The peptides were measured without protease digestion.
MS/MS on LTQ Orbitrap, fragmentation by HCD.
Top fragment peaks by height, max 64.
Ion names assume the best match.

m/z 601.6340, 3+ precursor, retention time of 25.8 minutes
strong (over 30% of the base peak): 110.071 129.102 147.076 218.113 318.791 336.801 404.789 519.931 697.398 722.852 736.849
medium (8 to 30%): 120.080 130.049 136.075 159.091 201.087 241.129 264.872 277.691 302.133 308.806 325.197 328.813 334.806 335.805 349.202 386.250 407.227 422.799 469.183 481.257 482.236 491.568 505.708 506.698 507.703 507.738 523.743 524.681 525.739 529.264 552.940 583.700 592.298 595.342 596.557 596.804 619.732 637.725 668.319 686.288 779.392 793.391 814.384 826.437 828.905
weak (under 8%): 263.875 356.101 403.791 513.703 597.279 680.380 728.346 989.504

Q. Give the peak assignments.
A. 147.076 is y1 +Q, 218.113 is y2 +A, 686.288 is y6, 814.384 is y7 +K, 386.250 is b3 +TRK, 697.398 is b6 +PVD, 349.202 is b6++, 826.437 is b7 +E, 989.504 is b8 +Y, 668.319 is b11++ +KDC, 736.849 is b12++ +H, 793.391 is b13++ +L, 828.905 is b14++ +A, 130.049 is y1-NH3, 201.087 is y2-NH3, 241.129 is b2-NH3, 356.101 is DCH internal, 469.183 is DCHL internal, 110.071 is H immonium, 136.075 is Y immonium

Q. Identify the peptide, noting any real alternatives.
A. TRKPVDEYKDCHLAQ (0.99)

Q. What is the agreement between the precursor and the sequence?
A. The expected m/z is 601.6333, making the error +1.1 ppm.